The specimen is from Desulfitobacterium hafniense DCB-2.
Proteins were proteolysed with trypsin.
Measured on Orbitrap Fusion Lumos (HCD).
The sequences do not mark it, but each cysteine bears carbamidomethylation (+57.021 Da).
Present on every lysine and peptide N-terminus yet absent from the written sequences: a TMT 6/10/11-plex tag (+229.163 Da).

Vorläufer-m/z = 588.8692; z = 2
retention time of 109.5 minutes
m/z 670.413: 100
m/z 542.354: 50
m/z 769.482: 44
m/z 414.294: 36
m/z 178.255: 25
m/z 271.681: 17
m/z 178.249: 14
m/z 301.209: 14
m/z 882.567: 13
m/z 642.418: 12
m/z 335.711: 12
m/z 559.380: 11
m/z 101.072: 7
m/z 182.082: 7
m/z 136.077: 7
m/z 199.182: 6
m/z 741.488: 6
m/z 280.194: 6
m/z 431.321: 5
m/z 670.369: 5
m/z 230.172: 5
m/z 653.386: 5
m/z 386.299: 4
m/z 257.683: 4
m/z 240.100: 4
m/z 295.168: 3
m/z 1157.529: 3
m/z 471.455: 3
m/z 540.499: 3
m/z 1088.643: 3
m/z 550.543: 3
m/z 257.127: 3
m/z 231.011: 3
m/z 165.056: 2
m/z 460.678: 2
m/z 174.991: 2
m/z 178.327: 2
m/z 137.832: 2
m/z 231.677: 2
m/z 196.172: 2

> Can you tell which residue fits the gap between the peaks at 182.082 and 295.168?
The separation is 113.086, consistent with leucine or isoleucine (L/I) at residue mass 113.084.

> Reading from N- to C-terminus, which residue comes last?
The residue is tyrosine (Y).

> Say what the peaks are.
101.072 = immonium Q, 136.077 = immonium Y, 182.082 = y(1), 230.172 = tag ion, 257.127 = int(QQ), 295.168 = y(2), 301.209 = b(1), 386.299 = a(2), 414.294 = b(2), 542.354 = b(3), 642.418 = a(4), 653.386 = b(4)-NH3, 670.413 = b(4), 741.488 = a(5), 769.482 = b(5), 882.567 = b(6)

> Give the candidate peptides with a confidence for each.
AIQQVLLY (prob. 0.99)

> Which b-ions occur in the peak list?
b1, b2, b3, b4, b5 and b6.

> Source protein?
Dihydropteroate synthase DHPS (Dhaf_0722, B8FW00), residues 81 to 88.

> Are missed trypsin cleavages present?
It has none.